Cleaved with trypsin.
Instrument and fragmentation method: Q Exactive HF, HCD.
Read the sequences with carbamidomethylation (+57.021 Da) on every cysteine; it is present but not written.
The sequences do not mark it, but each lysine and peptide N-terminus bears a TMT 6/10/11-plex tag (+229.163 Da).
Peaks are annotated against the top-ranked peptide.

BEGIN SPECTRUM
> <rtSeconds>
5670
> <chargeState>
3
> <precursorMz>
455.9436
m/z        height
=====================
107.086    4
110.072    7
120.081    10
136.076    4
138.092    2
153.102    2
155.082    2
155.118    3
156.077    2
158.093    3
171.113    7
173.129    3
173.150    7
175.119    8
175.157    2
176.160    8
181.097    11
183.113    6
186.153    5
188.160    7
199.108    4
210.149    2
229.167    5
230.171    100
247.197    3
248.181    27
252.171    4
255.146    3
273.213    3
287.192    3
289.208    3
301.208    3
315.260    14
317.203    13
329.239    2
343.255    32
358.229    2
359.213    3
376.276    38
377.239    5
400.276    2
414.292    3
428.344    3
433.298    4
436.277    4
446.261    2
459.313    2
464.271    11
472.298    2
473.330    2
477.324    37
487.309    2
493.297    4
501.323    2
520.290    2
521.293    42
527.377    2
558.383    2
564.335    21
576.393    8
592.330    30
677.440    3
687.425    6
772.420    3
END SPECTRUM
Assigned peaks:
| m/z | ion |
|---|---|
| 376.276 | y1 +K |
| 477.324 | y2 +T |
| 576.393 | y3 +V |
| 677.440 | y4 +T |
| 317.203 | b1 +S |
| 464.271 | b2 +F |
| 521.293 | b3 +G |
| 592.330 | b4 +A |
| 459.313 | y2-H2O |
| 558.383 | y3-H2O |
| 446.261 | b2-H2O |
| 772.420 | b6-H2O |
| 289.208 | a1 |
| 436.277 | a2 |
| 493.297 | a3 |
| 564.335 | a4 |
| 120.081 | F immonium |
| 230.171 | intact tag |
Candidate: SFGAPTVTK [99%]
Mods: only the fixed ones; Chemical formula: C57[13C]8H106N12[15N]2O17; Calculated mass: 1364.8069 Da; Mass error: +1.5 ppm; Explained intensity: 59%; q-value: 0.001